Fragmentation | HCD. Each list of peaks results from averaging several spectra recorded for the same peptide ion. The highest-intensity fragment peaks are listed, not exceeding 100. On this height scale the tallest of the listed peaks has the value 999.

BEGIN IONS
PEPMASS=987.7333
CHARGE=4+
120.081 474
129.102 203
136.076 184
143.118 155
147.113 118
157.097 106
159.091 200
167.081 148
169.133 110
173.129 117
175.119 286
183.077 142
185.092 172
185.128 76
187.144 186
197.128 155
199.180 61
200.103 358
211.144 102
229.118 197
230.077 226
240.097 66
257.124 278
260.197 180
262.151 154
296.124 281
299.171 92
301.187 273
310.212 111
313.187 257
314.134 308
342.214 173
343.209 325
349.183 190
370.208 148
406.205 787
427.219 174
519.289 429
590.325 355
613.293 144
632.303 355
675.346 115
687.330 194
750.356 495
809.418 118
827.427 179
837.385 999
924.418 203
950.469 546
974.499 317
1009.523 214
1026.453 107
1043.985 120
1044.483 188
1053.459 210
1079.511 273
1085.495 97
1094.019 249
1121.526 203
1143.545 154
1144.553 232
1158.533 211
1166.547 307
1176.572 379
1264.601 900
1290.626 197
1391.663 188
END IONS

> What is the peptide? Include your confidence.
AQGINETLFM[+15.9949]ALITLESQENHSIQPSELSC[+57.0215]ALGSSR [very high, 99%]

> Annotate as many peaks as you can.
837.385 y8 | 406.205 y4 | 950.469 y9 | 750.356 y7 | 120.081 immonium F | 519.289 y5 | 200.103 b2 | 632.303 y12^2 | 590.325 y6 | 974.499 b9 | 314.134 internal PSE | 1166.547 y11 | 175.119 y1 | 296.124 internal PSE-H2O | 257.124 b3 | 1079.511 y10 | 1158.533 y21^2 | 1121.526 b10 | 687.330 y13-H2O^2 | 349.183 y3 | 1391.663 y13 | 827.427 b8 | 427.219 internal PSEL | 342.214 a4 | 185.092 internal PS | 262.151 y2 | 370.208 b4 | 167.081 internal PS-H2O | 613.293 b6 | 183.077 b2-NH3 | 809.418 b8-H2O | 157.097 internal PS-CO | 1085.495 y20-NH3^2 | 299.171 internal QGI | 185.128 internal AL | 240.097 b3-NH3

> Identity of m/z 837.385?
m/z 837.385 is labelled y8, which refers to the last 8 residues (SCALGSSR), charge 1+.

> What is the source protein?
Transcriptional repressor MprA (mprA, P0ACR9), residues 50 to 85.